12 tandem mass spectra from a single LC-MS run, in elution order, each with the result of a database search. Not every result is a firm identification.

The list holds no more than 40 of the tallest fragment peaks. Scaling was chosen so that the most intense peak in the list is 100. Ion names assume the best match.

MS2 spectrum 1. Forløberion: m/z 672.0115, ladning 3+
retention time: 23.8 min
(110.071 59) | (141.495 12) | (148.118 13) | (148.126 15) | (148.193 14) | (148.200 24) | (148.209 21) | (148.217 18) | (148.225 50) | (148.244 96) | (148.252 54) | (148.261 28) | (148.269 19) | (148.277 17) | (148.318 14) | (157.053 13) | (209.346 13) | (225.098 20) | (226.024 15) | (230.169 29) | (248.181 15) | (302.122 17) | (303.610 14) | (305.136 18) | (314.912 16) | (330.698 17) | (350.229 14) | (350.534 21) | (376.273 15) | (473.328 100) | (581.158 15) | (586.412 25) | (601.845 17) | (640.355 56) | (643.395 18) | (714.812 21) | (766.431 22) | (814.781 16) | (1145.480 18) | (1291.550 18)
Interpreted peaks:
ion	m/z
imm. H	110.071
b2	225.098
whole tag	230.169
y1	376.273
y2	473.328
y3	586.412
b13 2+	714.812
b11-H2O	1145.480
b12	1291.550
Candidate: HSQSYSLSEGSQHLPK(+229.16) (leaning)

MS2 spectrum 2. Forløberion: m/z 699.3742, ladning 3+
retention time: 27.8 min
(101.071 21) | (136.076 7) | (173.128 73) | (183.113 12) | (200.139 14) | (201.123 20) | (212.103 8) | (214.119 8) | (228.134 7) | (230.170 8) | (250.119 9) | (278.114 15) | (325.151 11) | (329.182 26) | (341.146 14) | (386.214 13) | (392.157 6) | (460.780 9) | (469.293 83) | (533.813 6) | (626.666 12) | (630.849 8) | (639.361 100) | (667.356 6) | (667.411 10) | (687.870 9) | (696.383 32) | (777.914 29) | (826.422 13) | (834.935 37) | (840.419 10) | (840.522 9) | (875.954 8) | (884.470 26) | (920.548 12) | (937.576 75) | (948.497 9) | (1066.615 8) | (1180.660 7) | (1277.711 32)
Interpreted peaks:
ion	m/z
imm. Q	101.071
imm. Y	136.076
a2	173.128
b2-H2O	183.113
int QV-CO	200.139
b2	201.123
int NP	212.103
int VN	214.119
int QV	228.134
whole tag	230.170
int NY-CO	250.119
int NY	278.114
b3	329.182
int PNE	341.146
y3	386.214
int NYN	392.157
y6-NH3 2+	460.780
y6 2+	469.293
y7 2+	533.813
y9-NH3 2+	630.849
y9 2+	639.361
y10-NH3 2+	687.870
y10 2+	696.383
y11 2+	777.914
y12-NH3 2+	826.422
y12 2+	834.935
y5	840.522
y13-NH3 2+	875.954
y13 2+	884.470
y6-NH3	920.548
y6	937.576
y14 2+	948.497
y7	1066.615
y8	1180.660
y9	1277.711
Candidate: SIQVNYNPNEPPK(+229.16)PNR (confident)
Precursor error: -0.3 ppm | Bonds covered: 11 of 15 | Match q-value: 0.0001 | Order not shown by the fragments: S1-I2, P12-K13, P14-R16

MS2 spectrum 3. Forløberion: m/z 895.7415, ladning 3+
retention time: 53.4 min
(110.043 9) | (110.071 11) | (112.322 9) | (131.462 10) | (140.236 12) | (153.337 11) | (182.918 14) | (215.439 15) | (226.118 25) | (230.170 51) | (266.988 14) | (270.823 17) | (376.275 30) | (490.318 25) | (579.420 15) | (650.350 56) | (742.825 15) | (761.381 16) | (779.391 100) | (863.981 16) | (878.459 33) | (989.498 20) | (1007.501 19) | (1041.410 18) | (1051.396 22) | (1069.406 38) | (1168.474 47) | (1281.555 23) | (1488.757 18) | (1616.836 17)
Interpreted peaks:
ion	m/z
imm. H	110.071
int PQ	226.118
whole tag	230.170
y1	376.275
y2	490.318
y3	650.350
y4-H2O	761.381
y4	779.391
y5	878.459
y6-H2O	989.498
y6	1007.501
a9	1041.410
b9-H2O	1051.396
b9	1069.406
b10	1168.474
b11	1281.555
Candidate: ATYGC(+57.02)HDTYVLDGPQEVEC(+57.02)NK(+229.16) (fairly confident)
Precursor error: -0.9 ppm | Bonds covered: 9 of 20 | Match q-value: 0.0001 | Order not shown by the fragments: A1-Y9, D12-Q15

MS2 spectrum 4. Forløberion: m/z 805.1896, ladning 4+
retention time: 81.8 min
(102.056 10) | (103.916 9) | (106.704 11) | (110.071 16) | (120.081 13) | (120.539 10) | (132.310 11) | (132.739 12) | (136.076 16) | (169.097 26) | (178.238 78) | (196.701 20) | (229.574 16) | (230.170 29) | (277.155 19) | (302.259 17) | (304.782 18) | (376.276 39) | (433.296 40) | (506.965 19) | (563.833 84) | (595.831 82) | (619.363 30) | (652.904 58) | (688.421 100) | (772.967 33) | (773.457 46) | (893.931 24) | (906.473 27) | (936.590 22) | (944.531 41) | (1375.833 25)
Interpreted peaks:
ion	m/z
imm. E	102.056
imm. Y	136.076
whole tag	230.170
y1	376.276
y2	433.296
y4	619.363
b8 2+	652.904
b9 2+	688.421
y7	906.473
b4	936.590
b14 2+	944.531
b9	1375.833
Candidate: (+229.16)-SYK(+229.16)VPSALAPASQEPSPAASAEADGK(+229.16) selected as M+1 (fairly confident)
Bonds covered: 8 of 25 | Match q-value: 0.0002 | Order not shown by the fragments: S1-V4, P5-L8, P10-E14, P15-A19, S20-E22, A23-D24

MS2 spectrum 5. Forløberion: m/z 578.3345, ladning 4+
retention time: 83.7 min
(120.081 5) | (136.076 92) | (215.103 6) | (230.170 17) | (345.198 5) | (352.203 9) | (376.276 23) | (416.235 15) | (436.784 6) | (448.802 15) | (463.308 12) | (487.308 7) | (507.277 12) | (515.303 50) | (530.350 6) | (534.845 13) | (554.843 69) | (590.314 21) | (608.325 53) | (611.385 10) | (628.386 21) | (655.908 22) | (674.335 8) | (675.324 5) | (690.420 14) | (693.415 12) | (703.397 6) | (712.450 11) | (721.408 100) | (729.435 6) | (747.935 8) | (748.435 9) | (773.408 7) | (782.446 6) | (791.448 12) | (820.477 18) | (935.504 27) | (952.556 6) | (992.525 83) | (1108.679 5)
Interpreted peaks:
ion	m/z
imm. Y	136.076
whole tag	230.170
b1	345.198
y1	376.276
b2	416.235
y3 2+	448.802
a3	487.308
b3	515.303
y5 2+	554.843
y6 2+	611.385
b4	628.386
y8 2+	690.420
b5	729.435
y9 2+	747.935
y9 2+ 13C	748.435
y10-H2O 2+	782.446
y10 2+	791.448
y5	1108.679
Candidate: (+229.16)-DAVITSN(+0.98)GTLPDK(+229.16)YK(+229.16) (fairly confident)
Precursor error: +0.1 ppm | Bonds covered: 11 of 14 | Order not shown by the fragments: G8-T9, P11-D12, K13-Y14

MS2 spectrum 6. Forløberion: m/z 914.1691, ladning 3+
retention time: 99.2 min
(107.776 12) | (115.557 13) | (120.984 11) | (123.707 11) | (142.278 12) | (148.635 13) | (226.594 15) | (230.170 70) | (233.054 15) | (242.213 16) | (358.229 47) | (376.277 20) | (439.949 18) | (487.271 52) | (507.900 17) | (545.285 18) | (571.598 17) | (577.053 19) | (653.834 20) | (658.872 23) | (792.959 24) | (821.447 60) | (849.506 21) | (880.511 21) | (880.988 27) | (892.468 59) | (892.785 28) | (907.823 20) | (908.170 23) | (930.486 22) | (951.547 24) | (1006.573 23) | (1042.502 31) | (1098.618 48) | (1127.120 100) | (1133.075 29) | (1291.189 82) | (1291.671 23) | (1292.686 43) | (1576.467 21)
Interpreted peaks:
ion	m/z
whole tag	230.170
b1	358.229
y1	376.277
b2	487.271
y10 2+	792.959
b11 2+	821.447
y11 2+	849.506
y6	880.511
prec-H2O 3+	907.823
prec-NH3 3+	908.170
y7	951.547
y14 2+	1006.573
b8	1042.502
y8	1098.618
y17 2+	1127.120
b17 2+	1133.075
Candidate: (+229.16)-QEPGSNAEIK(+229.16)EFAAGYNVK(+229.16) selected as M+1 (confident)
Bonds covered: 10 of 18 | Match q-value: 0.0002 | Order not shown by the fragments: P3-S5, N6-E8, K10-E11, A14-N17

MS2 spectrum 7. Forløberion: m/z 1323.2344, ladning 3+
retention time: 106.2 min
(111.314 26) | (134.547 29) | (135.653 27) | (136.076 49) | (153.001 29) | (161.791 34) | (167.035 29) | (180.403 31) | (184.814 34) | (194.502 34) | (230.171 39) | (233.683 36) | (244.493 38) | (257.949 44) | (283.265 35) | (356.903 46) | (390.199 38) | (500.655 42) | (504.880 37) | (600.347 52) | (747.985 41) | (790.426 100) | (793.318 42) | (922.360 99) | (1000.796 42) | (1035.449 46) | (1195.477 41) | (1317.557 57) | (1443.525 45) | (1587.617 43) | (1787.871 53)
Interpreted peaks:
ion	m/z
imm. Y	136.076
whole tag	230.171
b1	390.199
y5	600.347
y11 2+	790.426
b4	793.318
b5	922.360
b6	1035.449
b7	1195.477
Candidate: (+229.16)-C(+57.02)QC(+57.02)DELC(+57.02)SYYQSC(+57.02)C(+57.02)EDYVAEC(+57.02)K(+229.16)PQVTR selected as M+1 (fairly confident)
Bonds covered: 7 of 26 | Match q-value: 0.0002 | Order not shown by the fragments: Q2-D4, S8-D16, Y17-K22, P23-R27

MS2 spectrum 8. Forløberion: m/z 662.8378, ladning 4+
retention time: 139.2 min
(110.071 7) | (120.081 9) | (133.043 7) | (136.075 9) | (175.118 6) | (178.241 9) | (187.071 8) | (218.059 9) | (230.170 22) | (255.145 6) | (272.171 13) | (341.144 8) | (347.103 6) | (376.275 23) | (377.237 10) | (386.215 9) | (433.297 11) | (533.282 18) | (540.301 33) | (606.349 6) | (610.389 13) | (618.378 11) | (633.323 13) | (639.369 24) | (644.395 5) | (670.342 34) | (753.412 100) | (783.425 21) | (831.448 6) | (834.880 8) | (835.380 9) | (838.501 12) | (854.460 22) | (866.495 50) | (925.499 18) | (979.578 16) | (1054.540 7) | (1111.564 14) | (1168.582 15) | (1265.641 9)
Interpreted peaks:
ion	m/z
imm. H	110.071
imm. F	120.081
imm. C(cam)	133.043
imm. Y	136.075
y1	175.118
int GE	187.071
int C(+57.02)G	218.059
whole tag	230.170
y2-NH3	255.145
y2	272.171
int GEGP	341.144
int C(+57.02)GE	347.103
b1	377.237
y3	386.215
y4	533.282
b2	540.301
y12 2+	633.323
b3	639.369
y5	670.342
b4	753.412
y6	783.425
y16 2+	834.880
y16 2+ 13C	835.380
a5	838.501
y7	854.460
b5	866.495
y8	925.499
b6	979.578
y9	1054.540
y10	1111.564
y11	1168.582
y12	1265.641
Candidate: (+229.16)-FYVNLLC(+57.02)GEGPGGEAALHFNPR selected as M+1 (confident)
Bonds covered: 18 of 21 | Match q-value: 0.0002 | Order not shown by the fragments: C7-G10

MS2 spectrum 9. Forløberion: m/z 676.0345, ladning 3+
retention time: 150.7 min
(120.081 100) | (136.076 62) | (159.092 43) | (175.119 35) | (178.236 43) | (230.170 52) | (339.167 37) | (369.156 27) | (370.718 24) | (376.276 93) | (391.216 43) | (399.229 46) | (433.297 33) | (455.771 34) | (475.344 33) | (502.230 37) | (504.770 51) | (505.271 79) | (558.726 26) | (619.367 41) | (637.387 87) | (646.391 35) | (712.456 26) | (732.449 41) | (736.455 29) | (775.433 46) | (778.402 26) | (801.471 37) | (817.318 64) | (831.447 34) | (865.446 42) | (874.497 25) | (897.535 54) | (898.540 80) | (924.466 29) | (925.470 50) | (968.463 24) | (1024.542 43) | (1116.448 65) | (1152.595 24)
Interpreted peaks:
ion	m/z
imm. F	120.081
y1	175.119
whole tag	230.170
b3	619.367
y6	646.391
b4	732.449
y7	775.433
b5-H2O	801.471
y8	874.497
Candidate: (+229.16)-LEFLSM(+15.99)ANVELSSLAR selected as M+1 (fairly confident)
Bonds covered: 6 of 15 | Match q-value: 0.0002 | Order not shown by the fragments: L1-F3, S5-N8, L11-A15

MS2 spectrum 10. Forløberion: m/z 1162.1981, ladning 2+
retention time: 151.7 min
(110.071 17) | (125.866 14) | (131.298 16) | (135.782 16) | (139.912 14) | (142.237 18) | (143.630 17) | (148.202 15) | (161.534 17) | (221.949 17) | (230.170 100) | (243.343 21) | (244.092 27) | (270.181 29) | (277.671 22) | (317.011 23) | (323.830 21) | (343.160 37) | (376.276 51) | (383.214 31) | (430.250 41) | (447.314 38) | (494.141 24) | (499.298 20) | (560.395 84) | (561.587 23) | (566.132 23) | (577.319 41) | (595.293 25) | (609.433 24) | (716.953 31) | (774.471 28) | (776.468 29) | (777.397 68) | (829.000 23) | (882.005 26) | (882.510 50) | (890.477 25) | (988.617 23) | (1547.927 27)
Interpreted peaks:
ion	m/z
whole tag	230.170
y1	376.276
b2	430.250
y2	447.314
y3	560.395
b3	577.319
y9 2+	716.953
y5	776.468
b5	777.397
b12 2+	882.005
b12 2+ 13C	882.510
b6	890.477
y7	988.617
Candidate: (+229.16)-AEFAEISK(+229.16)LVTDLAK(+229.16) selected as M+1 (confident)
Bonds covered: 9 of 14 | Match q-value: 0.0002 | Order not shown by the fragments: A1-E2, A4-E5, S7-K8, L9-V10, T11-D12

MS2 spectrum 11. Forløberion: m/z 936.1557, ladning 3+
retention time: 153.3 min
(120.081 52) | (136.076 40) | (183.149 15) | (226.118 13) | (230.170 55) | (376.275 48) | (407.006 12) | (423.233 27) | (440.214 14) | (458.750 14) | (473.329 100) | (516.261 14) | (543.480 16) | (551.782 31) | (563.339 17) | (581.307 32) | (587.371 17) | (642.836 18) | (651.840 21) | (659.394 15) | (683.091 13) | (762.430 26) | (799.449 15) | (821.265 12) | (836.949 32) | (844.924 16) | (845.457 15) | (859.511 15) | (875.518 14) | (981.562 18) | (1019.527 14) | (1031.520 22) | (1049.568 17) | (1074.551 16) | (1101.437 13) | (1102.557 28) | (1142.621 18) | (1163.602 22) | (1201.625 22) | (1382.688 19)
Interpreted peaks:
ion	m/z
imm. F	120.081
imm. Y	136.076
whole tag	230.170
y1	376.275
y2	473.329
y4	659.394
b6	762.430
y6	859.511
b7	875.518
y7	1019.527
b9	1049.568
b12	1382.688
Candidate: (+229.16)-AYGAGLLSSFGELQYC(+57.02)LSGEPK(+229.16) selected as M+1 (fairly confident)
Bonds covered: 9 of 21 | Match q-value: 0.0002 | Order not shown by the fragments: A1-L6, F10-E12, L13-Y15, L17-S18, G19-E20

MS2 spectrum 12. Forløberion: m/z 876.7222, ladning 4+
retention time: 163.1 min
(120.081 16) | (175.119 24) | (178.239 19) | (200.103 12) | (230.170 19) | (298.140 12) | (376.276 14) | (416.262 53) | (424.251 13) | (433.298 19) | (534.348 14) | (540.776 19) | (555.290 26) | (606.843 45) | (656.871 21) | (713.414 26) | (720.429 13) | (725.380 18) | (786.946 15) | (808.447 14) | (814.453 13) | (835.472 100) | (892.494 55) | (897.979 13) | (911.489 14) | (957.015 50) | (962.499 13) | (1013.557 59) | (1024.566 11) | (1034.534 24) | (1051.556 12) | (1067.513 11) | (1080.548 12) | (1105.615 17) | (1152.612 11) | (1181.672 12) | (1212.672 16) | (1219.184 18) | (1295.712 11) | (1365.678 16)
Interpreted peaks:
ion	m/z
imm. F	120.081
y1	175.119
int QA	200.103
int PAE	298.140
y4	416.262
y12 2+	656.871
y13 2+	713.414
y14 2+	786.946
y15 2+	835.472
y16 2+	892.494
y17 2+	957.015
y18 2+	1013.557
b10	1067.513
y20 2+	1105.615
y11-NH3	1181.672
y22 2+	1219.184
y12-NH3	1295.712
b13	1365.678
Candidate: LGDPAEYAHLVQAIIENPFINGEVIRLDGAIR (fairly confident)
Precursor error: +0.7 ppm | Bonds covered: 12 of 31 | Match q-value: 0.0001 | Order not shown by the fragments: L1-L10, V11-Q12, N21-D28, G29-I31

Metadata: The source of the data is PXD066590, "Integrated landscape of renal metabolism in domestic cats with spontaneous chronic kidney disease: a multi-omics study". Source organism: Felis catus. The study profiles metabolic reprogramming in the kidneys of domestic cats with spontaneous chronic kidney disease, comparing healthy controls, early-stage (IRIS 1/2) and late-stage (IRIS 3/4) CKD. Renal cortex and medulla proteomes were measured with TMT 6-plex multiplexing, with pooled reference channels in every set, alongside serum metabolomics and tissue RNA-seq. Recorded for this sample: material: kidney medulla. Digestion protease: trypsin. Acquired on Orbitrap Fusion Lumos.